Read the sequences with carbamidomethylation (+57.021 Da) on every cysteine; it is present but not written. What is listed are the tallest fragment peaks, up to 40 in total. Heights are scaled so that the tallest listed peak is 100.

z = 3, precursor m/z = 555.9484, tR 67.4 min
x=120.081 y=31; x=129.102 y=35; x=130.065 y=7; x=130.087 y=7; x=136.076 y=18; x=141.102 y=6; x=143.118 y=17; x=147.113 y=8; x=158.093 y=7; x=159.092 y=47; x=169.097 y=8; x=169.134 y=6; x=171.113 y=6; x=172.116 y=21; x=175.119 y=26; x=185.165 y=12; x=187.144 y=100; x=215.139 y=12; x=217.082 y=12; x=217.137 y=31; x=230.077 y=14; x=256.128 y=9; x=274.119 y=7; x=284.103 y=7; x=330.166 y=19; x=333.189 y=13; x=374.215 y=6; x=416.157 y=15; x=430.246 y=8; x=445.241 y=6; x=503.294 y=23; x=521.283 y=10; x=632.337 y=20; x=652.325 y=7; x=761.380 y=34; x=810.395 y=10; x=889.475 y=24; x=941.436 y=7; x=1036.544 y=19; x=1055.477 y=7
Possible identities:
1. TLNDWFKEEGISAR - 99%
Share of listed intensity explained: 61%
Cleavages seen: 8 of 13
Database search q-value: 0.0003
Measured neutral mass: 1664.823 Da
Assignments:
x=120.081 y=31 imm F; x=129.102 y=35 n/a; x=130.065 y=7 n/a; x=130.087 y=7 n/a; x=136.076 y=18 n/a; x=141.102 y=6 n/a; x=143.118 y=17 internal GI-CO; x=147.113 y=8 n/a; x=158.093 y=7 y(1)-NH3; x=159.092 y=47 imm W; x=169.097 y=8 n/a; x=169.134 y=6 n/a; x=171.113 y=6 internal GI; x=172.116 y=21 n/a; x=175.119 y=26 y(1); x=185.165 y=12 n/a; x=187.144 y=100 a(2); x=215.139 y=12 b(2); x=217.082 y=12 n/a; x=217.137 y=31 n/a; x=230.077 y=14 internal ND; x=256.128 y=9 n/a; x=274.119 y=7 n/a; x=284.103 y=7 n/a; x=330.166 y=19 n/a; x=333.189 y=13 y(3); x=374.215 y=6 n/a; x=416.157 y=15 internal NDW; x=430.246 y=8 n/a; x=445.241 y=6 y(8)++; x=503.294 y=23 y(5); x=521.283 y=10 n/a; x=632.337 y=20 y(6); x=652.325 y=7 n/a; x=761.380 y=34 y(7); x=810.395 y=10 n/a; x=889.475 y=24 y(8); x=941.436 y=7 n/a; x=1036.544 y=19 y(9); x=1055.477 y=7 n/a

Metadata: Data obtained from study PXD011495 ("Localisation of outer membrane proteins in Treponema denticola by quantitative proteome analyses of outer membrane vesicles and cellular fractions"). Source organism: Treponema denticola ATCC 35405. Recorded for this sample: strain: ATCC 35405. Digestion enzyme: trypsin. How were the spectra acquired? On Q Exactive, using HCD.